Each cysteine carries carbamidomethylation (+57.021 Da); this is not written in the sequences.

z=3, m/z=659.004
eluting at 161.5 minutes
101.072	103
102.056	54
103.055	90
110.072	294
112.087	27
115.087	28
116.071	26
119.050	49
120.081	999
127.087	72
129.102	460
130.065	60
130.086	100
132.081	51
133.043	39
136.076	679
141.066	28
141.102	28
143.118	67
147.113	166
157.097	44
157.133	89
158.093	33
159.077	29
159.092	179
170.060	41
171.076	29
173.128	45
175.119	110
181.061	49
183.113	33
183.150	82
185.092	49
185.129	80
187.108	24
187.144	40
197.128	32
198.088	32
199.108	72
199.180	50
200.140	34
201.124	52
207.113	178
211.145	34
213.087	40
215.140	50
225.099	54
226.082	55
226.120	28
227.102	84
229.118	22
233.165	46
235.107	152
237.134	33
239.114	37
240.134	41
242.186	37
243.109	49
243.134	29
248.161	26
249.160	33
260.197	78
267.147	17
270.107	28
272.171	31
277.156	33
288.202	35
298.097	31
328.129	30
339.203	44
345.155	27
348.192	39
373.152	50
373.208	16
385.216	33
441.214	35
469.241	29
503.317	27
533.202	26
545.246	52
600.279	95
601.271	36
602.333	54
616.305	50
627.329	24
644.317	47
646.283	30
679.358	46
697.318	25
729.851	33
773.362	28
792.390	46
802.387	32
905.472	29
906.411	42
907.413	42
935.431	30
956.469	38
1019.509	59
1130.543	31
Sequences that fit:
#1 QNFIDPLQNLCEKDLK [99%]
Modifications: only the fixed ones
Molecular formula: C86H139N23O28S
Matched intensity: 38%
Bonds covered: 8 of 15
Source protein: Endophilin-A2 (SH3GL1, Q99961)
Protein positions: 137-152
Protein's organism: Homo sapiens
What each peak is: 101.07 a_1 | 102.06 immonium E | 120.08 immonium F | 129.10 y_1-H2O | 130.09 y_1-NH3 | 133.04 immonium C(cam) | 147.11 y_1 | 225.10 b_2-H2O | 226.08 b_2-NH3 | 242.19 y_2-H2O | 243.11 b_2 | 260.20 y_2 | 339.20 int. PLQ | 373.15 b_3-NH3 | 503.32 y_4 | 533.20 int. CEKD | 600.28 b_5-H2O | 679.36 y_11(2+) | 697.32 b_6-H2O | 792.39 y_6 | 905.47 y_7 | 956.47 b_8 | 1019.51 y_8 | 1130.54 y_9-NH3

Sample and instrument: Taxon: Homo sapiens. Sample conditions: material: peripheral blood mononuclear cells; treatment: inflammatory stimulation; extract: cytoplasmic protein fraction; method: Q Exactive, shotgun LC-MS/MS. The proteins underwent trypsin digestion. Method used for fragmentation: HCD.